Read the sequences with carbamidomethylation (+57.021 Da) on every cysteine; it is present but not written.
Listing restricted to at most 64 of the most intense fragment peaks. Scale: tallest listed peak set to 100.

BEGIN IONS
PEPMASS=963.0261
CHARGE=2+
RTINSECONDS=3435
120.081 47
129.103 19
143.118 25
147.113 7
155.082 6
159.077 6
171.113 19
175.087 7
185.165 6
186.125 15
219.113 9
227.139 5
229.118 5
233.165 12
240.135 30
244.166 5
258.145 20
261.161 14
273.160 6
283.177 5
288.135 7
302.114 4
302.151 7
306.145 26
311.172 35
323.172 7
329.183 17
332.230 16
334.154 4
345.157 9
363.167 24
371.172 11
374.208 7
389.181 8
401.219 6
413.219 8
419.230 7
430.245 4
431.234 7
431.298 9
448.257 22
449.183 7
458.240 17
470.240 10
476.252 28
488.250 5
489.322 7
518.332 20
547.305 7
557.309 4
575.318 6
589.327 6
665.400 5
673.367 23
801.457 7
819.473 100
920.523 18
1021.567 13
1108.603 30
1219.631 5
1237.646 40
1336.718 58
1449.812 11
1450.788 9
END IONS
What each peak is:
y1 147.113
y3 332.230
y4 431.298
y5 518.332
y6 665.400
y8 819.473
y9 920.523
y10 1021.567
y11 1108.603
y12 1237.646
y13 1336.718
y14 1449.812
b2 171.113
b3 258.145
b4 329.183
b5 476.252
y1-H2O 129.103
y8-H2O 801.457
y12-H2O 1219.631
b3-H2O 240.135
b4-H2O 311.172
b5-H2O 458.240
a2 143.118
a5 448.257
PG internal 155.082
SA internal 159.077
GK internal 186.125
AF internal 219.113
VE internal 229.118
FI-CO internal 233.165
FI internal 261.161
SAF-H2O internal 288.135
PGF internal 302.151
SAF internal 306.145
PGFS internal 389.181
ISAF internal 419.230
PGFSV internal 488.250
Imm-F 120.081
Match: GISAFIVESTTPGFSVGKK (prob. 0.99)
Mods: none; Error: +3.7 ppm; Explained intensity: 79%; Bond coverage: 15 of 18; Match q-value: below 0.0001; Neutral mass: 1924.038 Da

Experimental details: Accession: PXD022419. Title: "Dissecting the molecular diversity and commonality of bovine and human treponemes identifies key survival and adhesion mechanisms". Recorded for this sample: material: cell pellet. The digest was prepared with trypsin. Data were collected on Q Exactive.